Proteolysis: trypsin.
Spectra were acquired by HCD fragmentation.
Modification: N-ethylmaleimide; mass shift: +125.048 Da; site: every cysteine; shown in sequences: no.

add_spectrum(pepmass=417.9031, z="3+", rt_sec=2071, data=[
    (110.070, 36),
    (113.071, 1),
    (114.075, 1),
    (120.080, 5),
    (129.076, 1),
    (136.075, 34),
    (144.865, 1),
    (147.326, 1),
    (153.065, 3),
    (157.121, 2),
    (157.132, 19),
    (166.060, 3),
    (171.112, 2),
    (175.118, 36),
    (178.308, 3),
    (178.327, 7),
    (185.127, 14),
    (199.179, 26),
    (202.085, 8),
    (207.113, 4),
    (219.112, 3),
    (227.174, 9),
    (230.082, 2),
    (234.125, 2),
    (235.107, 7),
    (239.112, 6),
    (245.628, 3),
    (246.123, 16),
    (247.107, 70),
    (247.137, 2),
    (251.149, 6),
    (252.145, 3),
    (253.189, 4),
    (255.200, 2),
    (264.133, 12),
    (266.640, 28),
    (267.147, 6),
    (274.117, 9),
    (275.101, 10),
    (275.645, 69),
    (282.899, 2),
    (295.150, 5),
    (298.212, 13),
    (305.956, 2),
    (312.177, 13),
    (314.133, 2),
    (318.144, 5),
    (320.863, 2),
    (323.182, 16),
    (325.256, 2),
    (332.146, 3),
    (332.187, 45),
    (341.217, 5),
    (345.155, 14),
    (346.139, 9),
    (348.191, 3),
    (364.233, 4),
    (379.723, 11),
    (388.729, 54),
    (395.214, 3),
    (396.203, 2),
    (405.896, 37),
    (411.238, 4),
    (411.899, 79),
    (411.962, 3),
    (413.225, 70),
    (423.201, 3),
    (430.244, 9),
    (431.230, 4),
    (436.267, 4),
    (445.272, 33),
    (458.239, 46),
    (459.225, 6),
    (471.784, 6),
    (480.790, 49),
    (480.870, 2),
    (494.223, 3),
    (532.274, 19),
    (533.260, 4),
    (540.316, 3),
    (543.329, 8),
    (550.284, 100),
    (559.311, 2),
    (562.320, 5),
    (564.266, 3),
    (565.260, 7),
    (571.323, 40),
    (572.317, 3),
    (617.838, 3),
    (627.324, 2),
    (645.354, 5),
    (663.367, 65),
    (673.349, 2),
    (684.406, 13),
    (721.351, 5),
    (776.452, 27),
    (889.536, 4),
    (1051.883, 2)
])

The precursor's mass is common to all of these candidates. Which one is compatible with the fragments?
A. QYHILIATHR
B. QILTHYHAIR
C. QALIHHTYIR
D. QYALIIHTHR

Result: D, QYALIIHTHR. The b and y ions that match come to 6 for A, 2 for B, 2 for C and 14 for D.

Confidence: near certain
Fragment annotation: y1+ = 175.118, y2+ = 312.177, y3+ = 413.225, y3++ = 207.113, y4+ = 550.284, y4++ = 275.645, y5+ = 663.367, y5++ = 332.187, y6+ = 776.452, y6++ = 388.729, y7+ = 889.536, y7++ = 445.272, y8++ = 480.790, y8+++ = 320.863, y9++ = 562.320, y2-NH3+ = 295.150, y3-H2O+ = 395.214, y4-H2O+ = 532.274, y4-NH3+ = 533.260, y4-H2O++ = 266.640, y5-H2O+ = 645.354, y5-H2O++ = 323.182, y6-H2O++ = 379.723, y7-H2O++ = 436.267, y8-H2O++ = 471.784, b2-H2O+ = 274.117, b2-NH3+ = 275.101, b3-H2O+ = 345.155, b3-NH3+ = 346.139, b4-H2O+ = 458.239, b4-NH3+ = 459.225, b5-H2O+ = 571.323, b6-H2O+ = 684.406, b7-H2O++ = 411.238, a2+ = 264.133, precursor-H2O+++ = 411.899, int(AL-CO) = 157.132, int(AL) = 185.127, int(LI-CO) = 199.179, int(LI) = 227.174, int(YA) = 235.107, int(HT) = 239.112, int(IH) = 251.149, int(ALI) = 298.212, int(YAL) = 348.191, int(IIH) = 364.233, immonium H = 110.070, immonium Y = 136.075